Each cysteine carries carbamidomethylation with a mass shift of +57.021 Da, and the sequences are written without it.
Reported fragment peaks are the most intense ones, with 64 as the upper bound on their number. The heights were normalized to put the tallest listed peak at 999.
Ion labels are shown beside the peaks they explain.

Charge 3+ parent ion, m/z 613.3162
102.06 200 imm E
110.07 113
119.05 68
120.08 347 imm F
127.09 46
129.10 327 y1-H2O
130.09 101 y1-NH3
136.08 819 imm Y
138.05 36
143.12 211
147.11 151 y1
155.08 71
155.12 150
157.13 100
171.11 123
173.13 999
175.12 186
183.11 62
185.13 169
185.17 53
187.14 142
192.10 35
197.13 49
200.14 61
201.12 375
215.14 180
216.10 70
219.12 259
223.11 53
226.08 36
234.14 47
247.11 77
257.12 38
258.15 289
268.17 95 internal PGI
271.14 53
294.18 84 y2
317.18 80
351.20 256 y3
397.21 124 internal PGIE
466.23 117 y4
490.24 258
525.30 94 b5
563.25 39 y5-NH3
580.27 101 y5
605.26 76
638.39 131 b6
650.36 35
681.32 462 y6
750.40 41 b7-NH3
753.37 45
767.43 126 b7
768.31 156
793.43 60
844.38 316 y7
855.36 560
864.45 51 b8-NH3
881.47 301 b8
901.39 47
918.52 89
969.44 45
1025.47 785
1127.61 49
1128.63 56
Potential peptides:
  KPGIELENLYTNDGFK: 99%
Mods: none; Molecular formula: C83H128N20O27; Calculated monoisotopic mass: 1836.9258 Da; Precursor error: +0.5 ppm; Intensity explained: 40%; Bond coverage: 11 of 15; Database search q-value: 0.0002; Protein match: TldD/PmbA (TPE_2188, S5ZPV5); Observed mass: 1836.927 Da

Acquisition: Sample conditions: organism: Treponema pedis; material: cell pellet. Proteins were cut into peptides with trypsin. What were the spectra measured on? Q Exactive.